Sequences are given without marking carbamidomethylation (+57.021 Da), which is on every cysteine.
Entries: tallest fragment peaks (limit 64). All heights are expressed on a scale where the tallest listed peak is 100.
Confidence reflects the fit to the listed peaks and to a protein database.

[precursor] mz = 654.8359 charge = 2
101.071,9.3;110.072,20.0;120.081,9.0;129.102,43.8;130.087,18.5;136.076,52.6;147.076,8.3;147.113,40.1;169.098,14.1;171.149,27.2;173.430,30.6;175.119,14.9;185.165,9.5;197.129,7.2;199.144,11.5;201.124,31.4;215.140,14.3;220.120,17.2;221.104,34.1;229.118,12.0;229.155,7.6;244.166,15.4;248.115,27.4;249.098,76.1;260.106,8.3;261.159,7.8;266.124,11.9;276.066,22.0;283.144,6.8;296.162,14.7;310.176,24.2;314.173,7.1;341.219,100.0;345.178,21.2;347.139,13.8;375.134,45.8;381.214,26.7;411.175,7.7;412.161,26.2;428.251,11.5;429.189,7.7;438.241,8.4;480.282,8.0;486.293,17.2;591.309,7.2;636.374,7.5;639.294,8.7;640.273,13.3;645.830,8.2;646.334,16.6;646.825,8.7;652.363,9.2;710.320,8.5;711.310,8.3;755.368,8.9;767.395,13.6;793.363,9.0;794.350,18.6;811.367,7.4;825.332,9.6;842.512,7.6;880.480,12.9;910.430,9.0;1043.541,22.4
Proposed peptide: QHYLDATVAYK, probability 99%
Backbone bonds with an ion: 8 of 10; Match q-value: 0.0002; Precursor neutral mass: 1307.657 Da
Marked peaks:
  101.071 a1+
  110.072 immonium H
  129.102 y1-H2O+
  130.087 y1-NH3+
  136.076 immonium Y
  147.113 y1+
  201.124 int(TV)
  229.118 int(LD)
  248.115 b2-H2O+
  249.098 b2-NH3+
  266.124 b2+
  310.176 y2+
  381.214 y3+
  411.175 b3-H2O+
  412.161 b3-NH3+
  429.189 b3+
  480.282 y4+
  639.294 b5-H2O+
  640.273 b5-NH3+
  645.830 prec-H2O++
  652.363 y6+
  710.320 b6-H2O+
  711.310 b6-NH3+
  767.395 y7+
  811.367 b7-H2O+
  880.480 y8+
  1043.541 y9+

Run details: Organism: Arabidopsis thaliana. Enzyme: trypsin. Instrument and fragmentation method: Q Exactive, HCD.